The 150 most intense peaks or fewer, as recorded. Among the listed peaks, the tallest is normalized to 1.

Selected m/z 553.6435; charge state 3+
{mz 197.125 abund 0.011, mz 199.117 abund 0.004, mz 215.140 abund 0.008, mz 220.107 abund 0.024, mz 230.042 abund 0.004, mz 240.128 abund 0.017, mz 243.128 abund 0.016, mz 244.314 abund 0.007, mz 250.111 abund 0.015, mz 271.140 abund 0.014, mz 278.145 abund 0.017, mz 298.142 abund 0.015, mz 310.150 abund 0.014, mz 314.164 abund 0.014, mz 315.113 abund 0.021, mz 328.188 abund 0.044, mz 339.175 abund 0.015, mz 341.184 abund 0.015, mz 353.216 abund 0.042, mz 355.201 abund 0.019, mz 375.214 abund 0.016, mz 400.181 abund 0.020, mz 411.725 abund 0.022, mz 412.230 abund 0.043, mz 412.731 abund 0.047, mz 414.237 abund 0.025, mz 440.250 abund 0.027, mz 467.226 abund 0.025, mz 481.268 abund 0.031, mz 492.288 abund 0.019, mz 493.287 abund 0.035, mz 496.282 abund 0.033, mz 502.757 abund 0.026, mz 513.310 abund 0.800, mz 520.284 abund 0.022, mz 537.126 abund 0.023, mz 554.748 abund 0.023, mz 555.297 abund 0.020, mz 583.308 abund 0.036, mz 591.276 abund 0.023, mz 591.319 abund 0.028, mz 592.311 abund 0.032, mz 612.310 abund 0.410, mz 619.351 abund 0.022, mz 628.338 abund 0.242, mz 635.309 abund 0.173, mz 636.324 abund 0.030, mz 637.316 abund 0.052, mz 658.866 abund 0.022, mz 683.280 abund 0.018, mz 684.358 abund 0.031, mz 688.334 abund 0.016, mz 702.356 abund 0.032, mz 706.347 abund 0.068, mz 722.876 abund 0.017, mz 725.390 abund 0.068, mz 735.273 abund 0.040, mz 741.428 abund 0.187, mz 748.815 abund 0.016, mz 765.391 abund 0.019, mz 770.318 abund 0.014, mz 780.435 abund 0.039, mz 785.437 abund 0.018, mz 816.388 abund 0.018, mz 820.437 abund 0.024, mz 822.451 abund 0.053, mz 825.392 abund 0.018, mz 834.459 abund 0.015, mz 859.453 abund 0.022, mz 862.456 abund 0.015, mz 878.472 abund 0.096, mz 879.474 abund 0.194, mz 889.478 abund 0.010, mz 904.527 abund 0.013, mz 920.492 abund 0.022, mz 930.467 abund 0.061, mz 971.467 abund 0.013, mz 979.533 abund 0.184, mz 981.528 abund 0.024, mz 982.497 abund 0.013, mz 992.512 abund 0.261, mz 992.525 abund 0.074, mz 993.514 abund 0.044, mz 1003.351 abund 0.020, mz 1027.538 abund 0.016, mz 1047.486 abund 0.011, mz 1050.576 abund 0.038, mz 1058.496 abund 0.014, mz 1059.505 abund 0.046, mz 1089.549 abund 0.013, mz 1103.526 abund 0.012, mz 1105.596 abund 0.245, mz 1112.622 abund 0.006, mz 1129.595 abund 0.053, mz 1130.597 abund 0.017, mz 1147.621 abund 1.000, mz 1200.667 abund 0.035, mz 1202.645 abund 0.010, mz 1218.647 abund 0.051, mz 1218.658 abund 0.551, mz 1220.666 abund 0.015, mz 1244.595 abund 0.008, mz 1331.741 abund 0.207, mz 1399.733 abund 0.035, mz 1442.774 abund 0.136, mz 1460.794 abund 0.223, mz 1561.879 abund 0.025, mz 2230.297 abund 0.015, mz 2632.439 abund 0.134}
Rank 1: VVEIAPATHLDPQLR
Est. probability: 99%
Close rivals: none found
Modifications: none
Elemental formula: C74H123N21O22
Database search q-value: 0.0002
Peak assignments: 310.15 int ATH, 328.19 b3, 341.18 int APAT, 353.22 int IAPA, 467.23 int THLD, 481.27 y8-H2O++, 496.28 y4-NH3, 513.31 y4, 520.28 int PATHL, 628.34 y5, 741.43 y6, 780.44 y14++, 878.47 y7, 979.53 y8, 1050.58 y9, 1129.60 y10-H2O, 1130.60 y10-H2O isotope, 1147.62 y10, 1200.67 y11-H2O, 1218.66 y11, 1331.74 y12, 1442.77 y13-H2O, 1460.79 y13

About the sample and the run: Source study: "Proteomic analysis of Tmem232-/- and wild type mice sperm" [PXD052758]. The analysed material came from Mus musculus. Conditions of this sample: material: sperm from caudal epididymis; time: 8 weeks old; multiplexed genotypes: Tmem232 knockout and wild type. Peptides were generated by digestion with trypsin. Run on timsTOF Pro. The software merged each recognised isotope cluster into one peak at charge 1.